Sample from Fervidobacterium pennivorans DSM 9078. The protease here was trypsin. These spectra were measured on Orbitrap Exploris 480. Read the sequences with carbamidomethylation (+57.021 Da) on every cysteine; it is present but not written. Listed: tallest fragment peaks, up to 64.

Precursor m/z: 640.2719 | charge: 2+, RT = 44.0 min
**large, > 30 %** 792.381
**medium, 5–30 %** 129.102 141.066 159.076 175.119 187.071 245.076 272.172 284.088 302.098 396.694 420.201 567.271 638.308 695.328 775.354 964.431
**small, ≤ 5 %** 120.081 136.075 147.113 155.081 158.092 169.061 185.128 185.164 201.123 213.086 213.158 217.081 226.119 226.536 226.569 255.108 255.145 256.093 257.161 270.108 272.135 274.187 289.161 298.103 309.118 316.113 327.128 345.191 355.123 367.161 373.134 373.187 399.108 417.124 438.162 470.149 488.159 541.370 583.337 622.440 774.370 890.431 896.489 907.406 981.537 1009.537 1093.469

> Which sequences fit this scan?
ADEGDPGAFMNR
Confidence in the match: 99%

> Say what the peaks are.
{"792.381": "y7", "187.071": "b2", "396.694": "y7++", "695.328": "y6", "284.088": "int. DEG-H2O", "302.098": "int. DEG", "175.119": "y1", "567.271": "y4", "159.076": "a2", "245.076": "int. DE", "964.431": "y9", "775.354": "y7-NH3", "420.201": "y3", "638.308": "y5", "316.113": "b3", "417.124": "int. DEGD", "226.119": "int. PGA", "355.123": "b4-H2O", "217.081": "int. DE-CO", "907.406": "y8", "155.081": "int. PG", "488.159": "b5", "169.061": "b2-H2O", "289.161": "y2", "272.135": "y2-NH3", "1093.469": "y10", "213.086": "int. DP", "373.134": "b4", "327.128": "int. GDPG", "470.149": "b5-H2O", "373.187": "int. PGAF", "120.081": "imm(F)", "158.092": "y1-NH3", "298.103": "b3-H2O", "270.108": "int. GDP"}

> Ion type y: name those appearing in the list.
y1, y2, y3, y4, y5, y6, y7, y8, y9 and y10.